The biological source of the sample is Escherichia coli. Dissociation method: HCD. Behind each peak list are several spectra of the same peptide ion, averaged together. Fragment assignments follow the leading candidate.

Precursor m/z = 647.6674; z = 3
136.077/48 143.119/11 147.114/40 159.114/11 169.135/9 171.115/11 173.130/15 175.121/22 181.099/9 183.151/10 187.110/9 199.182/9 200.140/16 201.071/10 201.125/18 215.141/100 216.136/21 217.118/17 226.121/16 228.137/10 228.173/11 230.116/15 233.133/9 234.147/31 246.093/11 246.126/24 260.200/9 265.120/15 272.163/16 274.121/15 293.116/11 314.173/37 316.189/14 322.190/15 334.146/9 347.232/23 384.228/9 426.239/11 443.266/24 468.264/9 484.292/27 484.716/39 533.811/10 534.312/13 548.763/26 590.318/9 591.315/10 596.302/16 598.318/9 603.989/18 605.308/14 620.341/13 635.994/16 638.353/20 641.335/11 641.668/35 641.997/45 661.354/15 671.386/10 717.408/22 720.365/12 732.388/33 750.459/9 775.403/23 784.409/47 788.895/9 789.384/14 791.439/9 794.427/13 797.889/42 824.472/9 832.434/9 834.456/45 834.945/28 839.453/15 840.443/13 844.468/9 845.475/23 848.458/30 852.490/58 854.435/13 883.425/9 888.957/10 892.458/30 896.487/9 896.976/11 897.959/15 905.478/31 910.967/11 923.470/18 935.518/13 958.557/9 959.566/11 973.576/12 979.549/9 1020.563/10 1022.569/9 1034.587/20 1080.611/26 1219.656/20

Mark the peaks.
{"y1": 147.114, "y2": 234.147, "y3": 347.232, "y6": 590.318, "y7": 661.354, "y8": 732.388, "y9": 845.475, "y10": 973.576, "y15++": 784.409, "y16++": 848.458, "y17++": 905.478, "y17+++": 603.989, "b2": 246.093, "b8++": 484.716, "b9++": 548.763, "b10++": 605.308, "b15++": 797.889, "b16++": 854.435, "b17++": 897.959, "y2-H2O": 216.136, "y2-NH3": 217.118, "y15-H2O++": 775.403, "y16-H2O++": 839.453, "y17-H2O++": 896.487, "y17-NH3++": 896.976, "b10-H2O++": 596.302, "b15-H2O++": 788.895, "b15-NH3++": 789.384, "b17-H2O++": 888.957, "precursor-H2O+++": 641.668, "precursor-NH3+++": 641.997}

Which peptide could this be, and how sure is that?
- MNKSQLIDKIAAGADISK + a potassium ion in place of a proton (+37.956 Da) (site open), probability 99%